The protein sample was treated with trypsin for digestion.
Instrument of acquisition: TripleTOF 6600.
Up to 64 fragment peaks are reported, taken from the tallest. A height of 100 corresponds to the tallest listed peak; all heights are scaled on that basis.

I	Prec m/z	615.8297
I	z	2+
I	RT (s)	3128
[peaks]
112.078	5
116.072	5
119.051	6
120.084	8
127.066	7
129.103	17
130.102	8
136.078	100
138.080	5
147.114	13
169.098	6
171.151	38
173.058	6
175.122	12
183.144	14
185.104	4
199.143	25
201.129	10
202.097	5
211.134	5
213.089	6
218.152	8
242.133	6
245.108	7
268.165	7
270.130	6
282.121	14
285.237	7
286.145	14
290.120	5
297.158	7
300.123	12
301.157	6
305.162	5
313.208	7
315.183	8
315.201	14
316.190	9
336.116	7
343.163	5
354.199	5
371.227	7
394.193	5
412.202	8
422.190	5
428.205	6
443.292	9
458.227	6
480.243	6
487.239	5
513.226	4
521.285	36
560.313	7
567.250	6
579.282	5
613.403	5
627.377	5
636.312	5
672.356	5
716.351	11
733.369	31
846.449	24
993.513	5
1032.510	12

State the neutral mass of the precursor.
1229.645 Da = 2 × (m/z − 1.00728).

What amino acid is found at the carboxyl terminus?
Arginine, i.e. R.

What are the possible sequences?
* VVADIPDAQFR, 99%

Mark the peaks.
120.084 is F immonium; 171.151 is a2+; 175.122 is y1+; 199.143 is b2+; 305.162 is y2-NH3+; 521.285 is y4+; 636.312 is y5+; 733.369 is y6+; 846.449 is y7+; 1032.510 is y9+

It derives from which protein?
Anthranilate synthase component 1 (trpE, P06557), residues 228 to 238.